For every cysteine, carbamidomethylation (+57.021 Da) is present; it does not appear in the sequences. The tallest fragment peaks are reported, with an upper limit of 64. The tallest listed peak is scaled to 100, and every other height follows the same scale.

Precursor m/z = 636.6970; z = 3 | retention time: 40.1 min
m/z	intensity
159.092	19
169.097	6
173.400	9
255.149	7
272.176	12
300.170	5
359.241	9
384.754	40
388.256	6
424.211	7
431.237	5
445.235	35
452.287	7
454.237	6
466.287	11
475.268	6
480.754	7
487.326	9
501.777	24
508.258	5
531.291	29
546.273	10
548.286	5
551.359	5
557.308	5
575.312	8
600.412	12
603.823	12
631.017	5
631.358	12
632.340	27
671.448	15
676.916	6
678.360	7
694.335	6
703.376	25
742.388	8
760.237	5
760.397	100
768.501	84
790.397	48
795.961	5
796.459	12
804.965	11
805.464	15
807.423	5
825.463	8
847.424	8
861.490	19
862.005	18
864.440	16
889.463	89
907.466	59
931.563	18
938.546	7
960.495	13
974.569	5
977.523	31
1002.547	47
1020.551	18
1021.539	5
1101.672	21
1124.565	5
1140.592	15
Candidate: WLEQHLGIYPALVAVAK, 99%
Chemical formula: C92H142N22O22
Precursor mass error: +1.2 ppm
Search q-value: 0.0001
Protein: N-acyltransferase YncA (yncA, A0A0D8FWP6)
Position in protein: 51-67
Protein's organism: Ferrimicrobium acidiphilum
Neutral mass: 1907.069 Da
Order taken from the database: W1-L2, E3-H5, A14-K17
Fragment annotation:
mz,ion
388.256,y4
487.326,y5 +V
600.412,y6 +L
671.448,y7 +A
768.501,y8 +P
384.754,y8^2
931.563,y9 +Y
466.287,y9^2
1101.672,y11 +GI
804.965,y15^2
300.170,b2 +WL
694.335,b5 +EQH
807.423,b6 +L
864.440,b7 +G
977.523,b8 +I
1140.592,b9 +Y
795.961,y15-18^2
790.397,b6-17
424.211,b7-17^2
960.495,b8-17
480.754,b8-17^2
272.176,a2
631.017,p-17^3
169.097,int PA
452.287,int PALVA
508.258,int LEQH
551.359,int PALVAV
159.092,immonium W
805.464,y15^2 M+1

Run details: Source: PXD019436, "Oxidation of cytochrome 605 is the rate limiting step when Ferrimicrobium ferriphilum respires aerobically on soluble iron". Material from Ferrimicrobium acidiphilum DSM 19497 was analysed. Cleavage enzyme: trypsin. Spectra were acquired by HCD fragmentation; the instrument was Orbitrap Fusion.